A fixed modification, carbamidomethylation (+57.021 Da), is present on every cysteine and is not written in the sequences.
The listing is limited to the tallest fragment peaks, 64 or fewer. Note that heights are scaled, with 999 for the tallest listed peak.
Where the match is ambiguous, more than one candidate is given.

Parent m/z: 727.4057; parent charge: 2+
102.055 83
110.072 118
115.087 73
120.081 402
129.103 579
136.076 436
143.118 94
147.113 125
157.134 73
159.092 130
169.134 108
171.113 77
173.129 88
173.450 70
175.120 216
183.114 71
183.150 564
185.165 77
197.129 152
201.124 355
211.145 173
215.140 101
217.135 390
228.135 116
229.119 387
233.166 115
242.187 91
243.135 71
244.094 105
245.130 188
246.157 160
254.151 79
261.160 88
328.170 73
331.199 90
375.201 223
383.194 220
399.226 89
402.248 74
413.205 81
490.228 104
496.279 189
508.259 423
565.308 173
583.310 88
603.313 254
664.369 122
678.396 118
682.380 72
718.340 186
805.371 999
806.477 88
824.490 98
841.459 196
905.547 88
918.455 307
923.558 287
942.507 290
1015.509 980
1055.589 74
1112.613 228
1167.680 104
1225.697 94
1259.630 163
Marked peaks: 175.120 (y1), 402.248 (y4), 565.308 (y5), 678.396 (y6), 841.459 (y7), 942.507 (y8), 1055.589 (y9), 1112.613 (y10), 1225.697 (y11), 229.119 (b2), 399.226 (b4), 201.124 (a2), 228.135 (GIG internal), 102.055 (E immonium), 136.076 (Y immonium)
First choice: VEIGLTYIYGIGR
P(correct): 99%
Modified residues: none
Chemical formula: C68H108N16O19
Calculated mass: 1452.7977 Da
Precursor mass error: -0.6 ppm
Share of listed intensity explained: 23%
Precursor neutral mass: 1452.797 Da
Order taken from the database: V1-E2, G10-G12
Likely also present: LKPVGEISVPFPISDIDEAR (3+), giving 242.187 (b2), 246.157 (y2), 375.201 (y3), 490.228 (y4), 603.313 (y5), 718.340 (y6), 805.371 (y7), 824.490 (b8), 918.455 (y8), 923.558 (b9), 1015.509 (y9), 1167.680 (b11), 1259.630 (y11)

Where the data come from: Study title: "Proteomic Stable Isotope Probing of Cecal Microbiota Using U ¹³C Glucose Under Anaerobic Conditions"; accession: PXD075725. Conditions of this sample: organism: mouse cecal microbiota; treatment: 100% U-13C glucose labelling; medium: deoxygenated M9 medium with 0.3 g/L sodium thioglycolate; setting: anaerobic incubation. Protein cleavage by trypsin. Recorded with HCD fragmentation (instrument: Orbitrap Fusion Lumos).